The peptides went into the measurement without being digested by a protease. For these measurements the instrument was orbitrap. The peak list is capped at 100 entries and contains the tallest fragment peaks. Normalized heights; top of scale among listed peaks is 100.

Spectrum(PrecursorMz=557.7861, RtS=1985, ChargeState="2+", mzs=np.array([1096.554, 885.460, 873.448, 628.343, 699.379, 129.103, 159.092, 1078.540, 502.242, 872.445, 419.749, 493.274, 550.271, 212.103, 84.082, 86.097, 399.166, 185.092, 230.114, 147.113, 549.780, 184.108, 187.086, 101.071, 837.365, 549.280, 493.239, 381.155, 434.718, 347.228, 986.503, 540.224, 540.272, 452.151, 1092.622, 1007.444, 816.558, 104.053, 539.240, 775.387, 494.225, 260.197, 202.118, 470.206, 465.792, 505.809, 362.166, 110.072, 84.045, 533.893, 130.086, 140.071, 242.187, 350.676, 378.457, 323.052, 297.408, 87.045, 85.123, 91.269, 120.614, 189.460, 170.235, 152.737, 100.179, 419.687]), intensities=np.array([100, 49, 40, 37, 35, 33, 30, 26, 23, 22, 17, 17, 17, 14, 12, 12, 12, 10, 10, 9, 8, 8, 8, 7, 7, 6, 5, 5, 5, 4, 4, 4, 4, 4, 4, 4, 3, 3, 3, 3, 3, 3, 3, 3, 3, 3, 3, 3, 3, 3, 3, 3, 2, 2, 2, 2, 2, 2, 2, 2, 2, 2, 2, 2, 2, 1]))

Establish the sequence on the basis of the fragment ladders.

With a charge of 2+, the precursor at m/z 557.7861 amounts to 1113.558 Da as a neutral molecule.

y ladder (C-terminus first), start = water + proton (19.018):
y1 147.113: +128.095 = K
y2 260.197: +113.084 = L/I
y3 347.228: +87.031 = S
y? 628.343: +281.115 = an unassigned stretch
y? 699.379: +71.036 = A
y? 885.460: +186.081 = W
y? 986.503: +101.043 = T
What remains between the final y ion and the whole peptide (MH+)? 128.06 = Q

Result: QTWA{281.115}SLK, incomplete where a mass is shown. L stands for leucine or isoleucine, which have the same mass.

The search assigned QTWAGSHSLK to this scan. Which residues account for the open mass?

GSH weighs 281.112, for the gap of 281.115.
Peptide mass: 1113.557 Da (calculated).

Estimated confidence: 0.99
Peak assignments: imm. Q-NH3 84.045; imm. K-NH3 84.082; imm. L/I 86.097; a1 101.071; imm. H 110.072; y1-H2O 129.103; y1-NH3 130.086; y1 147.113; imm. W 159.092; a2 202.118; b2-H2O 212.103; b2 230.114; y2-H2O 242.187; y2 260.197; y3 347.228; b3-NH3 399.166; y8-NH3 2+ 434.718; b4-NH3 470.206; y6 628.343; y7 699.379; b8-H2O 837.365; y8 885.460; y9 986.503